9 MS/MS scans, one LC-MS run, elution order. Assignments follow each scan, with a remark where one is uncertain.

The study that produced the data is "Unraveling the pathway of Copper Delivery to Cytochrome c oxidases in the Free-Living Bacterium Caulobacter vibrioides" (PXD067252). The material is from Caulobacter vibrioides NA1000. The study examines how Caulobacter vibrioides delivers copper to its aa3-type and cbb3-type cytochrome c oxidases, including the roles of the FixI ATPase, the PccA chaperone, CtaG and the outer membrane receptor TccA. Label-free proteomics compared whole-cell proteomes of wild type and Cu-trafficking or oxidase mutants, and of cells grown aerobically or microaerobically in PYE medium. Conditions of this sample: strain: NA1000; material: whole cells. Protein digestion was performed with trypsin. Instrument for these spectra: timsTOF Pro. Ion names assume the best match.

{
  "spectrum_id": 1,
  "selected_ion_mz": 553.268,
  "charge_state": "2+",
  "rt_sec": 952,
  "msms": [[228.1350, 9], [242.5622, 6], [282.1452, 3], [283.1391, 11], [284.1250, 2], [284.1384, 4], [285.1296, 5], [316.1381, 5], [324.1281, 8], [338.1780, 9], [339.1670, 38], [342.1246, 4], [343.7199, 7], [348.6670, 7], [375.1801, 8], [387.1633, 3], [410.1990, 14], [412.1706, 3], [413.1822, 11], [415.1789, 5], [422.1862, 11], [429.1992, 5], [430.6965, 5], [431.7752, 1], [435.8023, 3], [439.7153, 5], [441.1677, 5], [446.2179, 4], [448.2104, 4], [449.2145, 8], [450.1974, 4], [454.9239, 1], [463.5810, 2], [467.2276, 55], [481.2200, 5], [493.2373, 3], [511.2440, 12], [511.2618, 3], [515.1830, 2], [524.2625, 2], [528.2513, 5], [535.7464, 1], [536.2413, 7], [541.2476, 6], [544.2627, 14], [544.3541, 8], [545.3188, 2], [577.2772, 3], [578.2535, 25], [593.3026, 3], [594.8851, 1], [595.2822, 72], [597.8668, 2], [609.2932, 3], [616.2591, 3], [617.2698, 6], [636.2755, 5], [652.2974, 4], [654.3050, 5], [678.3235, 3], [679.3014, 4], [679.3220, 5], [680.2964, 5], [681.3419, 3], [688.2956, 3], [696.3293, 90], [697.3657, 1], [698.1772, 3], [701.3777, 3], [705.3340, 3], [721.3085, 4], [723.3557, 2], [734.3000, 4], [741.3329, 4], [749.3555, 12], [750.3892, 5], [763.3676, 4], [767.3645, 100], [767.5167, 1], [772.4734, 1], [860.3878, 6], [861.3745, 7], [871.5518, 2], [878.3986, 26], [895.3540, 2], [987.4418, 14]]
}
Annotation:
338.18 y2+ +YR
467.23 y3+ +E
595.28 y4+ +Q
696.33 y5+ +T
348.67 y5++
767.36 y6+ +A
448.21 y7++ +Q
339.17 b3+ +[Glu->pyro-Glu]-EVQ
410.20 b4+ +A
511.24 b5+ +T
449.21 y3-H2O+
450.20 y3-NH3+
577.28 y4-H2O+
578.25 y4-NH3+
678.32 y5-H2O+
679.30 y5-NH3+
749.36 y6-H2O+
375.18 y6-H2O++
878.40 y7-NH3+
493.24 b5-H2O+
544.26 p-H2O++
228.14 VQ internal
Best candidate: [Glu->pyro-Glu]-EVQATQEYR
Conf.: 0.75

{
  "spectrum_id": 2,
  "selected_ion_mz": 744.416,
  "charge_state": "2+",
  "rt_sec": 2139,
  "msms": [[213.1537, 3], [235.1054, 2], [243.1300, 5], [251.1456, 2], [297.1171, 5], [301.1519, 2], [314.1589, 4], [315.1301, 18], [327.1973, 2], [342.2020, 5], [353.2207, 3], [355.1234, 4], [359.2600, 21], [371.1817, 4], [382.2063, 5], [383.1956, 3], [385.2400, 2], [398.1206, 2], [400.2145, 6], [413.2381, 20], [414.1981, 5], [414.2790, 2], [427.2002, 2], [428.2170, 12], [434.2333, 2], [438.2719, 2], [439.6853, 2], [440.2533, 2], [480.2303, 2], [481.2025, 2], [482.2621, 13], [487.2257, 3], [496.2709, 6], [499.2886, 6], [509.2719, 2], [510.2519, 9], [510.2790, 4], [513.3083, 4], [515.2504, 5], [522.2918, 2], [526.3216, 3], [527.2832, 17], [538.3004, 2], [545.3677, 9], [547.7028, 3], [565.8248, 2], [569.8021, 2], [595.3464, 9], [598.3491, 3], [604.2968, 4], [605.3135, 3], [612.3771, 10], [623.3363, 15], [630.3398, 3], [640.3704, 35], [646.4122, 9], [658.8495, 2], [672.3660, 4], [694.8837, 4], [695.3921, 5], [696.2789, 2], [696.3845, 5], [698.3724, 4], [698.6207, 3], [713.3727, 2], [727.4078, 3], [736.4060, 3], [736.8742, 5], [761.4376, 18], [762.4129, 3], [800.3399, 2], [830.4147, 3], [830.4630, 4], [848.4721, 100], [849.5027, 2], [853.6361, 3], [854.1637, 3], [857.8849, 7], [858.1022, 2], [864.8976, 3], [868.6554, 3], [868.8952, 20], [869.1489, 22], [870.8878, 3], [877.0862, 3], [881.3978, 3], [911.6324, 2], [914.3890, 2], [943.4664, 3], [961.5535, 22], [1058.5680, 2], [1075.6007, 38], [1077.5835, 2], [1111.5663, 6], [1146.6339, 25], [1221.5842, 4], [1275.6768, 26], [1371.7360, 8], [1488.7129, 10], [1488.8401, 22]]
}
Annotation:
359.26 y3+ +IVK
545.37 y5+ +SV
646.41 y6+ +T
761.44 y7+ +D
848.47 y8+ +S
961.55 y9+ +I
1075.60 y10+ +N
538.30 y10++
1146.63 y11+ +A
1275.68 y12+ +Q[Deamidated]
694.88 y13++ +L
342.20 b3+ +VLQ[Deamidated]
413.24 b4+ +A
527.28 b5+ +N
640.37 b6+ +I
943.47 b9+ +SDT
830.46 y8-H2O+
1058.57 y10-NH3+
1371.74 y13-NH3+
509.27 b5-H2O+
510.25 b5-NH3+
623.34 b6-NH3+
1111.57 b11-H2O+
499.29 a5+
315.13 Q[Deamidated]AN internal
Best candidate: VLQ[Deamidated]ANISDTSVIVK
Conf.: 0.99

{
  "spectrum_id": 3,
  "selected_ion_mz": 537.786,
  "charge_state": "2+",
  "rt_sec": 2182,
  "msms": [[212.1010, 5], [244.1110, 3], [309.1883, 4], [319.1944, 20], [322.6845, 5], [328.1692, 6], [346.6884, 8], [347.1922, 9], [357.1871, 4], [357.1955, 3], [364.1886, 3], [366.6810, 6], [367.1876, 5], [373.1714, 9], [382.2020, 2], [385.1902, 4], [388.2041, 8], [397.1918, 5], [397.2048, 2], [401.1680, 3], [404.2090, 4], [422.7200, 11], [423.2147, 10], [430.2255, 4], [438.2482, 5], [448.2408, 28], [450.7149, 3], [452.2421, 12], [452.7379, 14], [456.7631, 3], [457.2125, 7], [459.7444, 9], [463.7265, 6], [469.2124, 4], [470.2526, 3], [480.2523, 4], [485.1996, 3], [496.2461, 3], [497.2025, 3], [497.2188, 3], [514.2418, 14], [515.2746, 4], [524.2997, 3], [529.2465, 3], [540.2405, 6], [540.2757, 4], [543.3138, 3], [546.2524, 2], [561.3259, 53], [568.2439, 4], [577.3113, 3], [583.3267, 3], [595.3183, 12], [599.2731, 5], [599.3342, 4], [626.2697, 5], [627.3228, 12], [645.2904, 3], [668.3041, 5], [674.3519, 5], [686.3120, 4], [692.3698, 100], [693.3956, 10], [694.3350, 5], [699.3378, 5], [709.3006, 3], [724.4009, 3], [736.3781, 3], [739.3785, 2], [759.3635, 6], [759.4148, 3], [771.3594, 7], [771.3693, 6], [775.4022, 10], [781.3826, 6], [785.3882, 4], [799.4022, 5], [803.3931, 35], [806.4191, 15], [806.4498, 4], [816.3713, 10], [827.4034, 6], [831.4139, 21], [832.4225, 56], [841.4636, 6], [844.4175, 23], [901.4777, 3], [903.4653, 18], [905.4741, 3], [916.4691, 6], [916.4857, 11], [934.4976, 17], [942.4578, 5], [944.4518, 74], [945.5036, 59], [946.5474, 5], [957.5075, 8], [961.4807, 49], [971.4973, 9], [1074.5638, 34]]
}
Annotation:
319.19 y3+ +TAK
448.24 y4+ +E
561.33 y5+ +I
692.37 y6+ +M
346.69 y6++
775.40 y7+ +T[Dehydrated]
388.20 y7++
961.48 y8+ +W
514.24 b4+
627.32 b5+ +I
430.23 y4-H2O+
543.31 y5-H2O+
674.35 y6-H2O+
944.45 y8-NH3+
496.25 b4-H2O+
599.33 a5+
1074.56 p+
328.17 T[Dehydrated]MI internal
457.21 T[Dehydrated]MIE internal
Best candidate: LWT[Dehydrated]MIETAK
Conf.: 0.85
Species: Caulobacter vibrioides

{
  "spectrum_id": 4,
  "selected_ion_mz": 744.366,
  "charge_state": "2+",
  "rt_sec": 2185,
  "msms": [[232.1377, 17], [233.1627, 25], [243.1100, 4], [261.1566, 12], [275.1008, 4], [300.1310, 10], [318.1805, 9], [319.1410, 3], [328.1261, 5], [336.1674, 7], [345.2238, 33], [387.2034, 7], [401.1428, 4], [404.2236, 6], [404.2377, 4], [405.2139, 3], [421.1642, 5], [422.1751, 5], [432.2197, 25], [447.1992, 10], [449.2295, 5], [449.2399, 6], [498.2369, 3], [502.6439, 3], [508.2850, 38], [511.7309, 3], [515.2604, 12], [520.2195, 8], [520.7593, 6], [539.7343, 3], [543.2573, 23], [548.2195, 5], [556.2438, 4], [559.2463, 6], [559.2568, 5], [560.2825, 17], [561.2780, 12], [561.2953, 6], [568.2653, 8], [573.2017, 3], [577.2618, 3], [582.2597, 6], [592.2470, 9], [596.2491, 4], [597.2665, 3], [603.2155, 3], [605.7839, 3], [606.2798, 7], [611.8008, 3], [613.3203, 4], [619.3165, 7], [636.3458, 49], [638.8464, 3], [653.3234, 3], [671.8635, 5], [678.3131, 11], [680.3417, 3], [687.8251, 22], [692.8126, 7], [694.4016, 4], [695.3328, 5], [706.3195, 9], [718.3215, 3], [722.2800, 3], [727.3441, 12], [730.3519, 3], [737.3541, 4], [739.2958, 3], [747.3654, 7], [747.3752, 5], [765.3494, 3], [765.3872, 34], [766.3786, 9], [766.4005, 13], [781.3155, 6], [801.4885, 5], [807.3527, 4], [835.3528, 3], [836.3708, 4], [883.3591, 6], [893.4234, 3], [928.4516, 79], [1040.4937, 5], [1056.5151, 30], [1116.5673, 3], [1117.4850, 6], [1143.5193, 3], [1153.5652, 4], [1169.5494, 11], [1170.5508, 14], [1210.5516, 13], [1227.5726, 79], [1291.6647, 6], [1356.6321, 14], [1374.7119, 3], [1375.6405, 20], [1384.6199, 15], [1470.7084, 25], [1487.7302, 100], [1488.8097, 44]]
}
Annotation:
232.14 y2+ +GR
345.22 y3+ +L
508.29 y4+ +Y
636.35 y5+ +Q
765.39 y6+ +E
928.45 y7+ +Y
1056.52 y8+ +Q
1170.55 y9+ +N
1227.57 y10+ +G
687.83 y11++ +F
261.16 b2+ +LF
318.18 b3+ +G
432.22 b4+ +N
560.28 b5+ +Q
1143.52 b9+
619.32 y5-NH3+
747.38 y6-H2O+
577.26 y9-NH3++
1210.55 y10-NH3+
1356.63 y11-H2O+
543.26 b5-NH3+
706.32 b6-NH3+
835.35 b7-NH3+
233.16 a2+
1487.73 p+
243.11 NQ internal
300.13 GNQ internal
319.14 FGN internal
405.21 QYL internal
447.20 FGNQ internal
Best candidate: LFGNQYEQYLGR
Conf.: 0.99
Species: Caulobacter vibrioides
Cleavage: one end was not made by the enzyme

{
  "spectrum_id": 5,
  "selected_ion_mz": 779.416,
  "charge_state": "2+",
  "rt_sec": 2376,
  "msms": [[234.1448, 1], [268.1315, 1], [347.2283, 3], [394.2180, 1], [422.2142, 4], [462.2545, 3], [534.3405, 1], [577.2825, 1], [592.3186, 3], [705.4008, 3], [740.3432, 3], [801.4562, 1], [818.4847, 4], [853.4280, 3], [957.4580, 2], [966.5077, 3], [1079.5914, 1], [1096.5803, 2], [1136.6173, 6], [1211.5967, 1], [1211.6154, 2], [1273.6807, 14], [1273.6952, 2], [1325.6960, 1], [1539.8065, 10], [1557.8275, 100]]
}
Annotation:
234.14 y2+ +SK
347.23 y3+ +L
462.25 y4+ +D
577.28 y5+ +D
740.34 y6+ +Y
853.43 y7+ +I
966.51 y8+ +I
1079.59 y9+ +L
1136.62 y10+ +G
1273.68 y11+ +H
422.21 b4+
592.32 b6+ +GL
705.40 b7+ +I
818.48 b8+ +I
1096.58 b10+ +YD
1211.60 b11+ +D
268.13 b3-NH3+
801.46 b8-NH3+
394.22 a4+
1557.83 p+
Best candidate: NGLHGLIIYDDLSK
Conf.: 0.99
Species: Caulobacter vibrioides
Cleavage: one end was not made by the enzyme

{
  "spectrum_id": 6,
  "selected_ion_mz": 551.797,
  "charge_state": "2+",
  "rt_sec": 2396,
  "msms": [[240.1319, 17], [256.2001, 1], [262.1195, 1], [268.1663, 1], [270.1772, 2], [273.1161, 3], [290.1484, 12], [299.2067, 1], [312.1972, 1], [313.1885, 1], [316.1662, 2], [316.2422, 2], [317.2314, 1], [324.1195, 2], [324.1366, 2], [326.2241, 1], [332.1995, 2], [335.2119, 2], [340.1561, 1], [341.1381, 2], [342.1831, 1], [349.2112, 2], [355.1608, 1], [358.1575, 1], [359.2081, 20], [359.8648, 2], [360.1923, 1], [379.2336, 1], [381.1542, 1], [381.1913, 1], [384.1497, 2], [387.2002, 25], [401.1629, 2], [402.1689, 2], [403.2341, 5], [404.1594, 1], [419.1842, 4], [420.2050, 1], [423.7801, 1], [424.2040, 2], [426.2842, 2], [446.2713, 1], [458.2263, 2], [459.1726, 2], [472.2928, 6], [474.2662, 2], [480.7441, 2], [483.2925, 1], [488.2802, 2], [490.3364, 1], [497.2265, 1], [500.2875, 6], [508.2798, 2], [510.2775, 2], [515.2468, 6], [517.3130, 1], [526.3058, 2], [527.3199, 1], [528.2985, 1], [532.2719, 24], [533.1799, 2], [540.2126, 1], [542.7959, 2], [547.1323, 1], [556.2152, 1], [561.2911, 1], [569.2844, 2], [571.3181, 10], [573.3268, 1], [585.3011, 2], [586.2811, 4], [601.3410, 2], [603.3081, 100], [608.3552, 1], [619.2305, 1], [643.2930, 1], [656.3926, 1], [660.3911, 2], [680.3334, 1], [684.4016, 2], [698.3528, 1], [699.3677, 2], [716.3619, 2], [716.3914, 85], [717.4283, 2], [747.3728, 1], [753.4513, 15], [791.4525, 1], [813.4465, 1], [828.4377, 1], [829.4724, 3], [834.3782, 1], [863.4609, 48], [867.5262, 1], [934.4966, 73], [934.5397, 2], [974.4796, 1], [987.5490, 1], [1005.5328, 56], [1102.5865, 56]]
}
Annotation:
290.15 y2+ +DR
419.18 y3+ +E
532.27 y4+ +I
603.31 y5+ +A
716.39 y6+ +I
863.46 y7+ +F
934.50 y8+ +A
1005.53 y9+ +A
240.13 b3+ +PAA
387.20 b4+ +F
500.29 b5+ +I
571.32 b6+ +A
684.40 b7+ +I
813.45 b8+ +E
273.12 y2-NH3+
515.25 y4-NH3+
585.30 y5-H2O+
586.28 y5-NH3+
699.37 y6-NH3+
359.21 a4+
472.29 a5+
542.80 p-H2O++
1102.59 p+
358.16 IED internal
403.23 AAFI internal
Best candidate: PAAFIAIEDR
Conf.: 0.99
Species: Caulobacter vibrioides
Cleavage: one end was not made by the enzyme

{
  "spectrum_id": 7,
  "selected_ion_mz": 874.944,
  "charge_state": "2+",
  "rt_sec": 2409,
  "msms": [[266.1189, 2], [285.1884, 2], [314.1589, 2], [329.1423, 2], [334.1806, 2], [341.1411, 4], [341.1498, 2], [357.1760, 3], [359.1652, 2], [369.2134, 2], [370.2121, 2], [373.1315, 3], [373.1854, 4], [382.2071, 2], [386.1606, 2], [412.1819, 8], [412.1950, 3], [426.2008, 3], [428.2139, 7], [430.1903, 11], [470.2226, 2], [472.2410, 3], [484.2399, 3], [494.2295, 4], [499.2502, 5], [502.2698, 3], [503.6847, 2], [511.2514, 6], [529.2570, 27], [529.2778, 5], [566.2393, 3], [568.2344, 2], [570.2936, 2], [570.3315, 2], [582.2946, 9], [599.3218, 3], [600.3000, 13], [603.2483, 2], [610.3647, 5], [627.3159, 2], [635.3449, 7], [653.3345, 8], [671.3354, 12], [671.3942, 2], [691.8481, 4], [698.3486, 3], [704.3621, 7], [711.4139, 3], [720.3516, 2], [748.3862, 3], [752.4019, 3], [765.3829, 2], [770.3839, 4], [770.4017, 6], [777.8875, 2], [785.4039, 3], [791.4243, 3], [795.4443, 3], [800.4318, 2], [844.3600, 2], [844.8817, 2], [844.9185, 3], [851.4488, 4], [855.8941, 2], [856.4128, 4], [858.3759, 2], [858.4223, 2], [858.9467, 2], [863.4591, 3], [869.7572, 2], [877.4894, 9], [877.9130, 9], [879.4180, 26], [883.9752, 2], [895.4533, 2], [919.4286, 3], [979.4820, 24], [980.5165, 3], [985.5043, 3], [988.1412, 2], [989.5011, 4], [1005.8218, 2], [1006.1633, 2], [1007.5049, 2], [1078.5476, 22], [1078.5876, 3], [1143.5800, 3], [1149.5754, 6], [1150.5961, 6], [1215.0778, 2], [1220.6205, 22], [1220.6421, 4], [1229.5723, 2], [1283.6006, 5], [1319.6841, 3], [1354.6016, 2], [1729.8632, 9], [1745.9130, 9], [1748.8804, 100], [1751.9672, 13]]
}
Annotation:
765.38 y6+
979.48 y8+ +VD
1078.55 y9+ +V
1149.58 y10+ +A
1220.62 y11+ +A
1319.68 y12+ +V
430.19 b5+
529.26 b6+ +V
600.30 b7+ +A
671.34 b8+ +A
770.40 b9+ +V
341.15 b4-H2O+
412.18 b5-H2O+
511.25 b6-H2O+
582.29 b7-H2O+
653.33 b8-H2O+
752.40 b9-H2O+
851.45 b10-H2O+
1748.88 p+
357.18 N[Deamidated]AAV internal
Best candidate: ATN[Deamidated]AAVAAVVDESQVFR
Conf.: 0.85
Species: Caulobacter vibrioides

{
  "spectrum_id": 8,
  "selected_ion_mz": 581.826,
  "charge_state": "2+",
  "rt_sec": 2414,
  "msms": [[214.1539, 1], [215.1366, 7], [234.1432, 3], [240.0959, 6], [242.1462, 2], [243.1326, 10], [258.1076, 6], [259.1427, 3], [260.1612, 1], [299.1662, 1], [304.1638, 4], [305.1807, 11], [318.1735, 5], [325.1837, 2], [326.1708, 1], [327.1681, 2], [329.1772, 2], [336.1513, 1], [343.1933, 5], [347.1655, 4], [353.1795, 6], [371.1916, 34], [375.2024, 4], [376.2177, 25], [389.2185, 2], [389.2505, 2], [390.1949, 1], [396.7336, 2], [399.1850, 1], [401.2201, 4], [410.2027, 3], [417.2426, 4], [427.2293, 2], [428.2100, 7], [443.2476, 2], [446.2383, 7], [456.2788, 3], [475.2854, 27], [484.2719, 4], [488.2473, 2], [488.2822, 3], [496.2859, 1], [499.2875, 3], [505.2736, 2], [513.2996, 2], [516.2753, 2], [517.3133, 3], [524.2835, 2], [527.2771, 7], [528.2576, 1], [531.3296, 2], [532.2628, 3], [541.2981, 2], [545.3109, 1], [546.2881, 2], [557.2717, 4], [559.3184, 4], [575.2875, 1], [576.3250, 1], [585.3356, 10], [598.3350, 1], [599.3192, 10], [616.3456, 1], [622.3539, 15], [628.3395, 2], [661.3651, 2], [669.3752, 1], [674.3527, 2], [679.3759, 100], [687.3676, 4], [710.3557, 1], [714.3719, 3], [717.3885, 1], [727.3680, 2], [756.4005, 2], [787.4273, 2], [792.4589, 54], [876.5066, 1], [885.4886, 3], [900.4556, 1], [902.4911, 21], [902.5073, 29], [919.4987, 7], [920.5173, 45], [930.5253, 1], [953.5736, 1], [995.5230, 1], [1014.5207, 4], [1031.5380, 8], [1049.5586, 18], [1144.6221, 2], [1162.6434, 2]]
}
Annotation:
234.14 y2+ +SK
305.18 y3+ +A
376.22 y4+ +A
475.29 y5+ +V
622.35 y6+ +F
679.38 y7+ +G
792.46 y8+ +L
396.73 y8++
920.52 y9+ +Q
1049.56 y10+ +E
243.13 b2+ +IE
371.19 b3+ +Q
484.27 b4+ +L
541.30 b5+ +G
787.43 b7+ +FV
661.37 y7-H2O+
902.51 y9-H2O+
516.28 y10-H2O++
353.18 b3-H2O+
215.14 a2+
343.19 a3+
456.28 a4+
513.30 a5+
1162.64 p+
240.10 EQ-H2O internal
258.11 EQ internal
304.16 GFV internal
375.20 GFVA internal
389.22 FVAA internal
428.21 EQLG internal
446.24 QLGF internal
Best candidate: IEQLGFVAASK
Conf.: 0.99
Species: Caulobacter vibrioides
Cleavage: one end was not made by the enzyme

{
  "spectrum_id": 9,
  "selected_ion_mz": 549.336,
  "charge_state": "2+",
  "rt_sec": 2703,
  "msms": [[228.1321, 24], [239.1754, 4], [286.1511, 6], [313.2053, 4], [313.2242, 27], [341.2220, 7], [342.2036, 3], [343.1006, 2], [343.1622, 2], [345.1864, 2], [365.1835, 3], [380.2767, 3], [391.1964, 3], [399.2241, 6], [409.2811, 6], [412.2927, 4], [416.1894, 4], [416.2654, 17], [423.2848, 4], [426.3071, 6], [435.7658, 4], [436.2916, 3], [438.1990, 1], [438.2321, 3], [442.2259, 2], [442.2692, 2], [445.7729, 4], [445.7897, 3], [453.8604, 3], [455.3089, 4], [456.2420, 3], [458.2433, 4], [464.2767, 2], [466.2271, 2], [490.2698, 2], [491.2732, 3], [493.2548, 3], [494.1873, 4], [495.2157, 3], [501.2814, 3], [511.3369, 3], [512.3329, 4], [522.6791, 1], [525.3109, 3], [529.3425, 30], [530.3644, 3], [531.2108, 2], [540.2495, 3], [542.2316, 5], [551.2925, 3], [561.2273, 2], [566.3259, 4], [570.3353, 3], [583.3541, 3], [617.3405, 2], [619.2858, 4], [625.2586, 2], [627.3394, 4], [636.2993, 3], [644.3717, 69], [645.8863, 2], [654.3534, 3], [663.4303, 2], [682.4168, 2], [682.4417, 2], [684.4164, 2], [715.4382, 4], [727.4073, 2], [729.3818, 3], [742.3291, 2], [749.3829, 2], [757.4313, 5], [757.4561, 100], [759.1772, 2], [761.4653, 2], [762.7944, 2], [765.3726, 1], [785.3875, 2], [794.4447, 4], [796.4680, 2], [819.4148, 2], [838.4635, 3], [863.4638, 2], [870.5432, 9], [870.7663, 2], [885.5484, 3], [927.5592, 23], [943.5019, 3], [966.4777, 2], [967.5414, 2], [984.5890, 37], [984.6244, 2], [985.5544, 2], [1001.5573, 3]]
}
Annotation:
416.27 y3+ +LQR
529.34 y4+ +L
644.37 y5+ +D
757.46 y6+ +L
870.54 y7+ +L
435.77 y7++
927.56 y8+ +G
464.28 y8++
984.59 y9+ +G
228.13 b3+ +LGG
341.22 b4+ +L
682.42 b7+ +LDL
286.15 y2-NH3+
511.34 y4-H2O+
627.34 y5-NH3+
967.54 y9-NH3+
436.29 b5-H2O+
313.22 a4+
342.20 LLD internal
399.22 GLLD internal
Best candidate: LGGLLDLLQR
Conf.: 0.99
Species: Caulobacter vibrioides